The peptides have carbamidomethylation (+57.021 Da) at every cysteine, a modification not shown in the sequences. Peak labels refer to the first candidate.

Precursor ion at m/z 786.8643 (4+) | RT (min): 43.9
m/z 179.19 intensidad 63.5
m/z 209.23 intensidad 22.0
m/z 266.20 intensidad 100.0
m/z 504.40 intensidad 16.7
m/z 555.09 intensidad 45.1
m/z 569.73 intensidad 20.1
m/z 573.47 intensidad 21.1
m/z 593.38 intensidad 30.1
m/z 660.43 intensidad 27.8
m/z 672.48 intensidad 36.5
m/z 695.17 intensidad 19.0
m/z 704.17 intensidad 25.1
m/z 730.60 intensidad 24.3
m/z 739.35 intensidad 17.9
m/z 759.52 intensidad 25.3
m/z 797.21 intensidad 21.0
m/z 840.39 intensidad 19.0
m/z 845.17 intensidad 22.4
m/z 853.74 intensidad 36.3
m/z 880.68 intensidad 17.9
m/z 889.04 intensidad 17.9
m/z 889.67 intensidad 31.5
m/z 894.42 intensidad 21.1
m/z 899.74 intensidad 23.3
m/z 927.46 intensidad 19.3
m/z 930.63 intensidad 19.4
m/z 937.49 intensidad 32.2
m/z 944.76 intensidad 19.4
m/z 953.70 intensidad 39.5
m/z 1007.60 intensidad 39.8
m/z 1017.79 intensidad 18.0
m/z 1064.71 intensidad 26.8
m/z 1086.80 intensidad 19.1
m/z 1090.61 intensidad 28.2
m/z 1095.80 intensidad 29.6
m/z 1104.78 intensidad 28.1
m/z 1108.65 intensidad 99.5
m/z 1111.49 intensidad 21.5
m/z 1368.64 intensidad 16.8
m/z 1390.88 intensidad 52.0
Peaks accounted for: y1 +C at 179.19 | y2 +S at 266.20 | y7 at 840.39 | y8 +P at 937.49 | y10 +SS at 1111.49 | y12 +EQ at 1368.64 | b2 +AH at 209.23 | b8 at 894.42 | b9 +L at 1007.60 | b9 2+ at 504.40 | b10 +T at 1108.65 | b10 2+ at 555.09 | b12 2+ +PN at 660.43 | b13 2+ +S at 704.17 | b14 2+ +A at 739.35 | b16 2+ +NN at 853.74 | b16 3+ at 569.73 | b17 2+ +A at 889.04 | b17 3+ at 593.38 | b18 2+ +E at 953.70 | b19 2+ +Q at 1017.79 | b21 2+ +SS at 1104.78 | b26 2+ at 1390.88 | b10-H2O at 1090.61 | b14-H2O 2+ at 730.60 | b18-H2O 2+ at 944.76 | b21-H2O 2+ at 1095.80
Likeliest peptide: AHADTRIELTPNSANNAEQSSPKSMEVSC
P(correct): 99%
Mods: only the fixed ones
Elemental formula: C126H206N40O50S2
Calculated mass: 3143.4248 Da
Precursor mass error: +1.0 ppm
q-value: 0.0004
Species: Pogona vitticeps
Neutral mass: 3143.428 Da

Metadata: The sample comes from Pogona vitticeps. The enzyme used for digestion was trypsin. The instrument in this experiment was Orbitrap Fusion Lumos. Fragment tolerance: 0.5 m/z.